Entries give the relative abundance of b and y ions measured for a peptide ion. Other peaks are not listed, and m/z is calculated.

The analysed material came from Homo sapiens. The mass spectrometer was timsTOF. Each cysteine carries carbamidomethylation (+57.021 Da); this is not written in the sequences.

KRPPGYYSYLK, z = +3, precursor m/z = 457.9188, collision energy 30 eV
544.277|100 [y9(2+)]
510.292|98 [y4]
556.780|94 [b9(2+)]
622.327|72 [y10(2+)]
475.248|60 [b8(2+)]
836.419|56 [y6]
949.489|55 [b8]
423.260|50 [y3]
893.440|46 [y7]
699.394|38 [b6]
260.197|34 [y2]
536.330|30 [b5]
673.356|30 [y5]
862.457|18 [b7]

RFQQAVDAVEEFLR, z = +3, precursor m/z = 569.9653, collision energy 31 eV
316.169|100 [b5(2+)]
978.489|50 [y8]
845.426|49 [b7]
863.462|49 [y7]
693.357|38 [y5]
560.294|35 [b4]
631.331|35 [b5]
916.464|31 [b8]

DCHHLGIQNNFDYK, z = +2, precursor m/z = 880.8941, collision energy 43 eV
663.267|100 [b5]
572.271|97 [y4]
550.183|75 [b4]
1336.585|63 [b11]
833.372|61 [b7]
413.124|56 [b3]
961.431|53 [b8]
425.203|52 [y3]
1211.605|33 [y10]
310.176|25 [y2]
800.357|21 [y6]
686.314|9 [y5]

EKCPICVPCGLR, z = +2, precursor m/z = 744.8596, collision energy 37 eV
1071.544|100 [y9]
602.308|97 [y5]
345.224|73 [y3]
628.312|73 [b5]
887.411|70 [b7]
418.175|63 [b3]
1144.495|60 [b9]
701.376|58 [y6]
974.491|47 [y8]
861.407|46 [y7]
1231.574|11 [y10]

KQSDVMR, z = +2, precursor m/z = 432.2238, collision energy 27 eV
735.345|100 [y6]
405.228|87 [y3]
607.287|63 [y5]
344.193|37 [b3]
520.255|30 [y4]
689.329|30 [b6]
558.288|24 [b5]
459.220|14 [b4]